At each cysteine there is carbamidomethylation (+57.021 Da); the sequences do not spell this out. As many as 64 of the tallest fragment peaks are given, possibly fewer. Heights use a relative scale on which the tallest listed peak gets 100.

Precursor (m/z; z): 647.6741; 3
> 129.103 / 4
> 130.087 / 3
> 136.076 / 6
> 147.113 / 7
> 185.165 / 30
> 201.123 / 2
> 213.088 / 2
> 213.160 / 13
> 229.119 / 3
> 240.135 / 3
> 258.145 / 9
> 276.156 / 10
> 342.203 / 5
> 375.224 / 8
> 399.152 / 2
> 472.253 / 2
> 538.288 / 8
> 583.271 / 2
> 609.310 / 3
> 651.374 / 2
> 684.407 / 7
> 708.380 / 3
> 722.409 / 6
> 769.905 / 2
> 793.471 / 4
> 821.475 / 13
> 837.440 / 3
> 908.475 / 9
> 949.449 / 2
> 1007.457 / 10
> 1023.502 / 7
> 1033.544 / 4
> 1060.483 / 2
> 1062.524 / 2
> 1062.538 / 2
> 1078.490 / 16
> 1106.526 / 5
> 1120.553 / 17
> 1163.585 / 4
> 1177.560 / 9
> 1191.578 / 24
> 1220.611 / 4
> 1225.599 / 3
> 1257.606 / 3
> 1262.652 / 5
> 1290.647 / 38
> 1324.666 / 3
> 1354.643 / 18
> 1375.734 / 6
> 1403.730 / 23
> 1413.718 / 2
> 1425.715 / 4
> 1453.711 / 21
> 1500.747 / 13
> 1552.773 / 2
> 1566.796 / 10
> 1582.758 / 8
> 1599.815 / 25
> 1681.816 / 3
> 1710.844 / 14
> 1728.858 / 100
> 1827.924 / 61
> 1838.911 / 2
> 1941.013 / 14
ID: IVEVSRHPDADALYVEK
Match probability: 99%
Monoisotopic mass: 1940.0003 Da; Matched intensity: 74%
Identified fragments: [(1728.858, "y15"), (1827.924, "y16"), (1290.647, "b12"), (185.165, "a2"), (1599.815, "y14"), (1403.730, "b13"), (1120.553, "y10"), (1710.844, "y15-H2O"), (1941.013, "parent"), (1500.747, "y13"), (213.160, "b2"), (276.156, "y2"), (1566.796, "b14"), (258.145, "y2-H2O"), (908.475, "y8"), (375.224, "y3"), (538.288, "y4"), (684.407, "b6"), (147.113, "y1"), (1023.502, "y9"), (722.409, "y6"), (1375.734, "a13"), (136.076, "immonium Y"), (342.203, "b3"), (1262.652, "a12"), (129.103, "y1-H2O"), (1033.544, "b9"), (130.087, "y1-NH3"), (1257.606, "y11"), (229.119, "VE internal"), (837.440, "y7"), (651.374, "y5"), (201.123, "VE-CO internal"), (399.152, "PDAD internal"), (213.088, "PD internal"), (472.253, "EVSR internal"), (583.271, "PDADAL internal"), (1413.718, "y12")]

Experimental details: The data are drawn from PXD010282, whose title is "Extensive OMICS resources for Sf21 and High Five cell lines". Species listed for the study: Spodoptera frugiperda and Trichoplusia ni. The sample: strain: High Five; material: cells; extract: tryptic peptides, high pH reversed-phase prefractionated; method: MaxQuant Andromeda peak list, HCD FTMS. The digest was prepared with trypsin. Fragments with a clear isotope pattern were recalculated as singly charged ions.